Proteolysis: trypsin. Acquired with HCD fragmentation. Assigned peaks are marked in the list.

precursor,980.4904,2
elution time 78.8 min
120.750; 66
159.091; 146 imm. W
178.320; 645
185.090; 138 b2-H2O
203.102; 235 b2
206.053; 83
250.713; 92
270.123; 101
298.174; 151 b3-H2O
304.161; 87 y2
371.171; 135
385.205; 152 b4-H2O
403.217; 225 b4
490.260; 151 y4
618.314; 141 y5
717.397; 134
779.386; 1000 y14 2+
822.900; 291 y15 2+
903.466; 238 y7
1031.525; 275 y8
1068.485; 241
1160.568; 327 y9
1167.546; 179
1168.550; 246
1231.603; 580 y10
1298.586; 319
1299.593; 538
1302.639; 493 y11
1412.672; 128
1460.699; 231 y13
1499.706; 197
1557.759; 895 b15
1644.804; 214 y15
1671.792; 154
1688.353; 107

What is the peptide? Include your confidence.
#1 TTLSPSAAAEQWVQSVER, probability 99%

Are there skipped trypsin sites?
Missed sites: 0.

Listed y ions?
y2, y4, y5, y7, y8, y9, y10, y11, y13, y14 and y15.

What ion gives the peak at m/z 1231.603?
At m/z 1231.603: y10, corresponding to the last 10 residues (AEQWVQSVER), charge 1+.

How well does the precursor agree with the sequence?
Calculated m/z 980.4922 implies an error of -1.8 ppm.